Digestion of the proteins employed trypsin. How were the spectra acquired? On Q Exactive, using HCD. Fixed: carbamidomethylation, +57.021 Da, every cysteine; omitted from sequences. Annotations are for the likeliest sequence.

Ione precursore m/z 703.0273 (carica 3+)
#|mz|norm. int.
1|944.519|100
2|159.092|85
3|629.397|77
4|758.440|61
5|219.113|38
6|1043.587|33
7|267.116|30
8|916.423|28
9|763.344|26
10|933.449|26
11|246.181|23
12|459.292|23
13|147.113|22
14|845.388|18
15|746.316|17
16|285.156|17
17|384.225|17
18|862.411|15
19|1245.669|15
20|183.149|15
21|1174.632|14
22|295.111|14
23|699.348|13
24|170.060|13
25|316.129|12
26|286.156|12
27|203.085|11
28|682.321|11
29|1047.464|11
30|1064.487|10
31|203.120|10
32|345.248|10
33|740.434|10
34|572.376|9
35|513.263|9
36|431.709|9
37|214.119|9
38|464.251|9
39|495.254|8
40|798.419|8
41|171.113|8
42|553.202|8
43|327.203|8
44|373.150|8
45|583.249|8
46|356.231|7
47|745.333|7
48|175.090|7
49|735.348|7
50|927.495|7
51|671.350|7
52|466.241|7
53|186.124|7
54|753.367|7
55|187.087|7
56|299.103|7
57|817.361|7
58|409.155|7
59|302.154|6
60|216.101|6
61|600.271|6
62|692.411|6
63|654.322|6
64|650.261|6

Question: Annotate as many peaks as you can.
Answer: 944.519 y8, 159.092 W immonium, 629.397 y6, 758.440 y7, 1043.587 y9, 267.116 a2, 916.423 b9-NH3, 763.344 b7, 933.449 b9, 246.181 y2, 459.292 y4, 147.113 y1, 845.388 b8-NH3, 746.316 b7-NH3, 285.156 internal GLN, 384.225 internal GLNV, 862.411 b8, 1245.669 y11, 1174.632 y10, 295.111 b2, 316.129 internal WE, 286.156 internal VW, 203.085 internal AM, 1047.464 b10-NH3, 1064.487 b10, 345.248 y3, 740.434 y7-H2O, 572.376 y5, 214.119 internal NV, 464.251 y8-NH3++, 171.113 internal VA, 553.202 b5, 327.203 internal LNV, 373.150 internal WEG, 745.333 b7-H2O, 175.090 internal AM-CO, 735.348 a7, 927.495 y8-NH3, 186.124 internal NV-CO, 409.155 b3, 302.154 internal VAM, 650.261 b6

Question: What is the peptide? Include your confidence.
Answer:
  YMNSGPIVAMVWEGLNVVK [99%]

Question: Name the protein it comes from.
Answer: Nucleoside diphosphate kinase (NME2, A0A674GK92), residues 240 to 258; it is shared, with other genes numbering 2.

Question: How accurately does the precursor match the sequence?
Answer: The calculated value is m/z 703.0287, and the resulting error is -2.0 ppm.

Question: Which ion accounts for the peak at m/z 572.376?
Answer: At m/z 572.376 the ion is y5, which denotes the last 5 residues (LNVVK), charge 1+.